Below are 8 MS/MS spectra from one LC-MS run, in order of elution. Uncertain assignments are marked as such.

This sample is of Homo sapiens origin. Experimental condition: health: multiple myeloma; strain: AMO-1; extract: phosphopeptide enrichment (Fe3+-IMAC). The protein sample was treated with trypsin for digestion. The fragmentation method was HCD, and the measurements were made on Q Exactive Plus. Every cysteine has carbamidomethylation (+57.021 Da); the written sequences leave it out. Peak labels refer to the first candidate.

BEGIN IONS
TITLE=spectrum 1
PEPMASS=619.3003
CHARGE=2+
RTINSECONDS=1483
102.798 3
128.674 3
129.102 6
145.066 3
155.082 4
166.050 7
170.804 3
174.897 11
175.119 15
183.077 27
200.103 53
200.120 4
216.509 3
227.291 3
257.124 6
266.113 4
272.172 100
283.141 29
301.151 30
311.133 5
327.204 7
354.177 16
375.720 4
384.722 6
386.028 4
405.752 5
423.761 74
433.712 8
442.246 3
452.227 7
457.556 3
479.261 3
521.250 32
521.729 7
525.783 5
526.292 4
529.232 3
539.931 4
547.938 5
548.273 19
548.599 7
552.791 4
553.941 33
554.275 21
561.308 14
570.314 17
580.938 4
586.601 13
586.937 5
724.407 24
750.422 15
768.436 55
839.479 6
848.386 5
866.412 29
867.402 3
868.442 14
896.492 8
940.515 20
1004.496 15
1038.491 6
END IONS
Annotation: 175.12: y1 +R | 272.17: y2 +P | 866.41: y7 | 433.71: y7 2+ | 1038.49: y9 +TA | 200.10: b2 +AQ | 301.15: b3 +T | 442.25: y4-H3PO4 | 768.44: y7-H3PO4 | 384.72: y7-H3PO4 2+ | 839.48: y8-H3PO4 | 940.52: y9-H3PO4 | 183.08: b2-NH3 | 283.14: b3-H2O | 354.18: b4-H2O | 868.44: b9-H3PO4 | 570.31: prec-H3PO4 2+ | 327.20: int(PTK)
Sequences that fit:
1. AQTAPTKTS[Phospho]PR | 90%
Mods: phosphorylation on S9 | Theoretical neutral mass: 1236.5864 Da | Error: -0.3 ppm | From protein: E3 ubiquitin-protein ligase TRIP12 (TRIP12, Q14669)

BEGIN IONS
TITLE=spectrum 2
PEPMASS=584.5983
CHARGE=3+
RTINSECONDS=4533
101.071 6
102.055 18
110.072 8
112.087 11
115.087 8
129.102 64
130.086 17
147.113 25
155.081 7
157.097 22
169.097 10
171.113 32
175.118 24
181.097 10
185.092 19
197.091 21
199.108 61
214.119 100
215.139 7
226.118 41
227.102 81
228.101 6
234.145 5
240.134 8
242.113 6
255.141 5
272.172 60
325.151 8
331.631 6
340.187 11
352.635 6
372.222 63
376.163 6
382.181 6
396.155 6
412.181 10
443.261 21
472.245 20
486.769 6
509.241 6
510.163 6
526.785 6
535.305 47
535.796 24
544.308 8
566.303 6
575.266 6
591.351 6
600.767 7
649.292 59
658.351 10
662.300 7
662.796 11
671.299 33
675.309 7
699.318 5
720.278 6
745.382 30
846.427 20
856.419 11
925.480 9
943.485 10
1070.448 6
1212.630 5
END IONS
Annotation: 147.11: y1 +K | 372.22: y3 +PQ | 443.26: y4 +A | 658.35: y6 +SQ | 745.38: y7 +S | 846.43: y8 +T | 943.49: y9 +P | 472.25: y9 2+ | 185.09: b2 +SP | 242.11: b3 +G | 510.16: b5 +ST[Phospho] | 129.10: y1-H2O | 130.09: y1-NH3 | 925.48: y9-H2O | 412.18: b5-H3PO4 | 509.24: b6-H3PO4 | 157.10: a2 | 214.12: a3 | 101.07: immonium Q
Sequences that fit:
1. SPGST[Phospho]PTTPTSSQAPQK | 50%
2. SPGS[Phospho]TPTTPTSSQAPQK | 30%
3. SPGSTPTT[Phospho]PTSSQAPQK | 10%
4. SPGSTPT[Phospho]TPTSSQAPQK | 5%
From protein: Nuclear pore complex protein Nup214 (NUP214, P35658)

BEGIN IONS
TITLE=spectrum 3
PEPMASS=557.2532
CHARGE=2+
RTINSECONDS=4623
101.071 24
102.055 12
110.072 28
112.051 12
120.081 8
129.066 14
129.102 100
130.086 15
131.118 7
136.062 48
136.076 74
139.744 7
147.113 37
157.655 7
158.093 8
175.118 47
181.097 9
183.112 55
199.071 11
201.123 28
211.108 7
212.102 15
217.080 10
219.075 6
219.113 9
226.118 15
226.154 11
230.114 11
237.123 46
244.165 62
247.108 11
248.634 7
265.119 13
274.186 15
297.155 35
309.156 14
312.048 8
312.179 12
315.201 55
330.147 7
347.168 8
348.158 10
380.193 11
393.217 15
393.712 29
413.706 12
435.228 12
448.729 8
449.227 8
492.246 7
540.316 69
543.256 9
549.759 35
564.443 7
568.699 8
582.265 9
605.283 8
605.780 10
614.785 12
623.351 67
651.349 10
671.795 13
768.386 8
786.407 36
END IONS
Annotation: 147.11: y1 +K | 244.17: y2 +P | 315.20: y3 +A | 540.32: y5 +PQ | 129.07: b2 +GA | 230.11: b3 +T | 129.10: y1-H2O | 130.09: y1-NH3 | 226.15: y2-H2O | 623.35: y6-H3PO4 | 312.18: y6-H3PO4 2+ | 786.41: y7-H3PO4 | 393.71: y7-H3PO4 2+ | 212.10: b3-H2O | 101.07: a2 | 297.16: int(PQA) | 136.08: immonium Y
Sequences that fit:
1. GATYT[Phospho]PQAPK | 99%
Mods: phosphorylation on T5 | Theoretical neutral mass: 1112.4903 Da | Error: +1.4 ppm | From protein: Pleckstrin homology domain-containing family O member 1 (PLEKHO1, Q53GL0)

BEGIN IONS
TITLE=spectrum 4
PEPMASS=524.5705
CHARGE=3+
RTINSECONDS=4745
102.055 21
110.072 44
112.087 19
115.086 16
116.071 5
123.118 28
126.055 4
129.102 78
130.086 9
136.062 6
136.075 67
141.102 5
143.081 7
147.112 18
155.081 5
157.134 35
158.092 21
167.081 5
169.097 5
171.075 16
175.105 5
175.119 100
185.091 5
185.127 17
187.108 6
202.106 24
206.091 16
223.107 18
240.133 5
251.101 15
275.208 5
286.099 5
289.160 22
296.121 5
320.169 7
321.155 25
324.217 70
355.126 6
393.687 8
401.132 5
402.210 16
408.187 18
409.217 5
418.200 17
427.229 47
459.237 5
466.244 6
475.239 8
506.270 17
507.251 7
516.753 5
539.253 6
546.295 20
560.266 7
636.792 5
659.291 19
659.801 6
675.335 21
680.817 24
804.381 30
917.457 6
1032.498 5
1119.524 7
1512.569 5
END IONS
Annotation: 175.12: y1 +R | 289.16: y2 +N | 418.20: y3 +E | 546.30: y4 +K | 675.34: y5 +E | 804.38: y6 +E | 917.46: y7 +I | 459.24: y7 2+ | 1032.50: y8 +D | 516.75: y8 2+ | 1119.52: y9 +S | 560.27: y9 2+ | 185.13: b2 +LA | 158.09: y1-NH3 | 393.69: y6-H2O 2+ | 680.82: y12-H3PO4 2+ | 157.13: a2 | 102.06: immonium E | 112.09: immonium R-NH3
Sequences that fit:
1. LAS[Phospho]TSDIEEKENR | 85%
2. LAST[Phospho]SDIEEKENR | 15%
Mods: phosphorylation on S3 | Theoretical neutral mass: 1570.6876 Da | Error: +1.3 ppm | From protein: Protein phosphatase 1 regulatory subunit 12A (PPP1R12A, O14974)

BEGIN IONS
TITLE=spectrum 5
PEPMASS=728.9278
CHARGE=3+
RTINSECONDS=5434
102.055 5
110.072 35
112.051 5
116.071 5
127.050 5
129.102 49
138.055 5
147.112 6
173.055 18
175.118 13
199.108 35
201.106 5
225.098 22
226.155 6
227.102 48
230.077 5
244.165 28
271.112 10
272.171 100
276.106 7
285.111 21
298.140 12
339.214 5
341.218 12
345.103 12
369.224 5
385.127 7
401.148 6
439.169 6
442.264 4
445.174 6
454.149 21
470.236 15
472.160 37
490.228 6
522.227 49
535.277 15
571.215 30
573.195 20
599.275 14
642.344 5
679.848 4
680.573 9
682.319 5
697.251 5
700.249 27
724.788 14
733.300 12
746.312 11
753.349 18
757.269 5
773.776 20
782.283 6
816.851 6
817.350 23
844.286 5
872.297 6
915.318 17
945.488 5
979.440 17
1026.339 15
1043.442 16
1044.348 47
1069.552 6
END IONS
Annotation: 175.12: y1 +R | 272.17: y2 +P | 439.17: y3 +S[Phospho] | 697.25: y5 +EE | 844.29: y6 +M[Oxidation] | 915.32: y7 +A | 225.10: b2 +HS | 385.13: b3 +C | 472.16: b4 +S | 285.11: b5 2+ +P | 700.25: b6 +M | 757.27: b7 +G | 872.30: b8 +D | 1044.35: b10 +GD | 571.22: b11 2+ +P | 470.24: y4-H3PO4 | 599.28: y5-H3PO4 | 746.31: y6-H3PO4 | 817.35: y7-H3PO4 | 1043.44: y9-H3PO4 | 522.23: y9-H3PO4 2+ | 454.15: b4-H2O | 276.11: b5-H2O 2+ | 1026.34: b10-H2O | 173.06: int(GD) | 199.11: int(PE-CO) | 227.10: int(PE) | 230.08: int(GDG) | 298.14: int(PEA) | 345.10: int(GDGD) | 401.15: int(PMGD) | 445.17: int(PEAM[Oxidation]) | 573.20: int(PMGDGD) | 102.06: immonium E | 110.07: immonium H
Sequences that fit:
1. HSCSPMGDGDPEAM[Oxidation]EES[Phospho]PR | 99%
Mods: oxidation on M14 and phosphorylation on S17 | Theoretical neutral mass: 2183.7595 Da | Error: +0.9 ppm | From protein: Ubiquitin carboxyl-terminal hydrolase 36 (USP36, Q9P275)

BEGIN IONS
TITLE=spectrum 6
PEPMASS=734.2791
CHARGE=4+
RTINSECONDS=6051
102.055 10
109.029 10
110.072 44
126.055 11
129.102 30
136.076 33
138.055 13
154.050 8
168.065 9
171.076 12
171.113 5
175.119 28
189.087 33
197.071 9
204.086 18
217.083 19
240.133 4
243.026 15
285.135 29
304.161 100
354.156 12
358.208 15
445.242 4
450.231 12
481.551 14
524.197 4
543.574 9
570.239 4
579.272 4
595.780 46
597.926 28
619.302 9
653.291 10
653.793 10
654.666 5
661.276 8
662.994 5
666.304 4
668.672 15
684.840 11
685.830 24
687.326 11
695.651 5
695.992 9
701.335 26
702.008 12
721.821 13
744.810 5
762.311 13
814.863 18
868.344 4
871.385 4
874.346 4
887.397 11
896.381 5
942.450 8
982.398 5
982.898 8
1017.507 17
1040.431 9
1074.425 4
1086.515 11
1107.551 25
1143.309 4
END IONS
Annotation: 175.12: y1 +R | 304.16: y2 +E | 619.30: y5 +ISD | 871.39: y7 +HD | 595.78: y9 2+ +YR | 653.29: y10 2+ +D | 721.82: y11 2+ +H | 481.55: y11 3+ | 814.86: y13 2+ +GE | 543.57: y13 3+ | 896.38: y14 2+ +Y | 597.93: y14 3+ | 982.40: y16 2+ +GD | 868.34: y21 3+ | 217.08: b2 +SE | 1143.31: b10 | 887.40: y14-H2O 2+ | 1074.43: y18-H3PO4 2+ | 189.09: a2 | 102.06: immonium E | 110.07: immonium H | 136.08: immonium Y | 653.79: y10 2+ iso1 | 982.90: y16 2+ iso1
Sequences that fit:
1. SEDGYHS[Phospho]DGDYGEHDYRHDISDER | 60%
2. SEDGY[Phospho]HSDGDYGEHDYRHDISDER | 35%
From protein: RNA-binding protein 5 (RBM5, P52756)

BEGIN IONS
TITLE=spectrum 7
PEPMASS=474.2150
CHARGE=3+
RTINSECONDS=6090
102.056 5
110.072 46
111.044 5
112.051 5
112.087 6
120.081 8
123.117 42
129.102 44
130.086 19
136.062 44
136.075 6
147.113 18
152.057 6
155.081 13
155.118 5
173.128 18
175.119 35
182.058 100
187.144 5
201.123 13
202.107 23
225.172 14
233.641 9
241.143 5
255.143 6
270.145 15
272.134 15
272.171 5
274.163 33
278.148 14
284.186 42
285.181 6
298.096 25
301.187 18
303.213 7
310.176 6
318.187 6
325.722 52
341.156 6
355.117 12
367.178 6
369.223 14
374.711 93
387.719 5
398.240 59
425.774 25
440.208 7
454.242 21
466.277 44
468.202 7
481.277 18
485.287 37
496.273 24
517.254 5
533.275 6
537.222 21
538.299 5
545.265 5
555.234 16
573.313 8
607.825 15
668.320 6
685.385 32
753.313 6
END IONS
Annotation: 147.11: y1 +K | 301.19: y3 +PG | 398.24: y4 +P | 753.31: y7 +SST[Phospho] | 298.10: b2 +HC | 355.12: b3 +G | 468.20: b4 +L | 555.23: b5 +S | 668.32: b6 +L | 129.10: y1-H2O | 130.09: y1-NH3 | 481.28: y5-H3PO4 | 241.14: y5-H3PO4 2+ | 537.22: b5-H2O | 440.21: a4 | 110.07: immonium H
Sequences that fit:
1. HCGLSLSST[Phospho]PPGK | 50%
2. HCGLSLS[Phospho]STPPGK | 35%
3. HCGLSLSS[Phospho]TPPGK | 15%
From protein: Centromere protein U (CENPU, Q71F23)

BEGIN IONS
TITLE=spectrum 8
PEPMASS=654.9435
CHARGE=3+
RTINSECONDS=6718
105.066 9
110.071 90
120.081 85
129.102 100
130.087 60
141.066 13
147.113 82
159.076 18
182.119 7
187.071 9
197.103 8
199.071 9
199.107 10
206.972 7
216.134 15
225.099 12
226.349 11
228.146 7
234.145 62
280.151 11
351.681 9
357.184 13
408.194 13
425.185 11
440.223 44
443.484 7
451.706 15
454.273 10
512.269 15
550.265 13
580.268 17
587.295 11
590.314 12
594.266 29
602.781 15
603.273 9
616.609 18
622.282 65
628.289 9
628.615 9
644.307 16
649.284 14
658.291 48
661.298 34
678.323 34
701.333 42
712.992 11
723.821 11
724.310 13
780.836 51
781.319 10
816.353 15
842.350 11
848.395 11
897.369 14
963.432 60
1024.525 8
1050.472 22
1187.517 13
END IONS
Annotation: 147.11: y1 +K | 234.15: y2 +S | 550.27: y5 +MNA | 678.32: y6 +Q | 408.19: y7 2+ +H | 451.71: y8 2+ +S | 228.15: b2 +RA | 357.18: b3 +E | 129.10: y1-H2O | 130.09: y1-NH3 | 216.13: y2-H2O | 661.30: y6-NH3 | 440.22: b4-H3PO4 | 587.30: b5-H3PO4 | 644.31: b6-H3PO4 | 701.33: b7-H3PO4 | 848.40: b8-H3PO4 | 963.43: b9-H3PO4 | 1050.47: b10-H3PO4 | 1187.52: b11-H3PO4 | 594.27: b11-H3PO4 2+ | 658.29: b12-H3PO4 2+ | 723.82: b13-H3PO4 2+ | 780.84: b14-H3PO4 2+ | 816.35: b15-H3PO4 2+ | 622.28: prec-H3PO4 3+ | 141.07: int(AS-H2O) | 159.08: int(AS) | 197.10: int(SH-CO) | 225.10: int(SH) | 110.07: immonium H | 120.08: immonium F
Sequences that fit:
1. RAET[Phospho]FGGFDSHQMNASK | 99%
Mods: phosphorylation on T4 | Theoretical neutral mass: 1961.8091 Da | Error: -0.2 ppm | From protein: A-kinase anchor protein 13 (AKAP13, Q12802)